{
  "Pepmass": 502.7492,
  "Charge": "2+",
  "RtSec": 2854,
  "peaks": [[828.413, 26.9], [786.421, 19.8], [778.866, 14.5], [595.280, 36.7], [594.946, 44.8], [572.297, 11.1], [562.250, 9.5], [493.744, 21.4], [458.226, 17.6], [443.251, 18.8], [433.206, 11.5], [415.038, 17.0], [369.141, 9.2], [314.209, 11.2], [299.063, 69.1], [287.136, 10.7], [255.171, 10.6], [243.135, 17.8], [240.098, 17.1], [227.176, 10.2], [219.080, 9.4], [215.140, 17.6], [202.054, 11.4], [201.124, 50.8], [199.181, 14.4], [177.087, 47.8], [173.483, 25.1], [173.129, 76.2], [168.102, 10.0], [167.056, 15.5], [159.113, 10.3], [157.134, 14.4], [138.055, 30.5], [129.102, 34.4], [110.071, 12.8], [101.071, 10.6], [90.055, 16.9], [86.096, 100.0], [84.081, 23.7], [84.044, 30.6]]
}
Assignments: 90.055 is y1+ +A; 177.087 is y2+ +S; 433.206 is y4+ +QQ; 562.250 is y5+ +E; 201.124 is b2+ +SL; 314.209 is b3+ +L; 443.251 is b4+ +E; 572.297 is b5+ +E; 828.413 is b7+ +QQ; 287.136 is y3-H2O+; 173.129 is a2+; 493.744 is p-H2O++; 199.181 is int(LL-CO); 215.140 is int(LE-CO); 227.176 is int(LL); 243.135 is int(LE); 84.044 is Imm-E-H2O; 86.096 is Imm-L/I; 101.071 is Imm-Q
Likeliest peptide: SLLEEQQSA 99%
Modified residues: none
Elemental formula: C41H69N11O18
Precursor mass error: +1.6 ppm
Bond coverage: 6 of 8
Protein: Nuclear pore complex protein Nup214 (NUP214, P35658)
Location: 1516-1524
Protein's organism: Homo sapiens
Precursor neutral mass: 1003.484 Da
Stretches of unproven order: S1-L2

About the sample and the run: The material is from Homo sapiens. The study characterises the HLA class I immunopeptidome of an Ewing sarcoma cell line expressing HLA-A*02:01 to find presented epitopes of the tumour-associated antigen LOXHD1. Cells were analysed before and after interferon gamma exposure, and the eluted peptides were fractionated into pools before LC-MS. Conditions of this sample: run type: fraction series; strain: SK-N-MC expressing HLA-A*02:01; material: cells; health: Ewing sarcoma; treatment: interferon gamma; dose: 100 IU/mL; time: 24 h; extract: HLA class I peptides (bb7.2 immunoprecipitation); fraction: 3. The workflow contained no protease digestion step. The spectra come from Orbitrap Fusion, and fragmentation was by HCD.